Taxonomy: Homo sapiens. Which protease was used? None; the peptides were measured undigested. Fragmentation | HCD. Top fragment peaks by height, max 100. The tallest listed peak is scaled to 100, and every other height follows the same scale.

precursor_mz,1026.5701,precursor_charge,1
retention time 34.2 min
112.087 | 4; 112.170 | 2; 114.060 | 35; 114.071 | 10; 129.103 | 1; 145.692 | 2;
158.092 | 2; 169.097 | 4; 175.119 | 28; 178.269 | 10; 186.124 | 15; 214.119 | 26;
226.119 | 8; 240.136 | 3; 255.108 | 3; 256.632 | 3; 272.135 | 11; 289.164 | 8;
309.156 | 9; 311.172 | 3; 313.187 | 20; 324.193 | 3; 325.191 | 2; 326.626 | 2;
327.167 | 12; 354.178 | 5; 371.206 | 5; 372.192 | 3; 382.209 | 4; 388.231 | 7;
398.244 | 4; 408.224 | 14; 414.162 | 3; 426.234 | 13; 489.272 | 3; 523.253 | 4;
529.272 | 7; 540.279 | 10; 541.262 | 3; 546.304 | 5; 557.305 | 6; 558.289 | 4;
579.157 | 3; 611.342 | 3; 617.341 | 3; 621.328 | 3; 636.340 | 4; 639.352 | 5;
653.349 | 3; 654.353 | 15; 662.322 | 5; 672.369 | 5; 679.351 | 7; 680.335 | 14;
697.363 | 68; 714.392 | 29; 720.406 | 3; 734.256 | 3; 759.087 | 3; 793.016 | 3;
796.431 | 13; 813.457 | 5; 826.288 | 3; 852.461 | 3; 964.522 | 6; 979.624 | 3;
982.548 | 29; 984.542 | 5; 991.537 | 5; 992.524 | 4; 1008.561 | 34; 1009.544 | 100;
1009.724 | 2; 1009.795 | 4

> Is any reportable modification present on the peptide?
Negative.

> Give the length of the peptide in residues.
10 residues.

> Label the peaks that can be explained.
112.087	imm(R-NH3)
169.097	int(PA)
175.119	y1
186.124	a2
214.119	b2
226.119	int(PAG)
289.164	y2
313.187	b3
327.167	int(PAGT)
388.231	y3
426.234	int(PAGTV)
489.272	y4
529.272	y5-NH3
540.279	int(PAGTVN)
546.304	y5
617.341	y6
621.328	b7-H2O
639.352	b7
697.363	y7-NH3
714.392	y7
720.406	b8-H2O
796.431	y8-NH3
813.457	y8
852.461	b9
1008.561	p-H2O
1009.544	p-NH3

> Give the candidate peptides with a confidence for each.
NVVPAGTVNR
How sure: 99%

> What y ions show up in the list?
y1, y2, y3, y4, y5, y6, y7 and y8.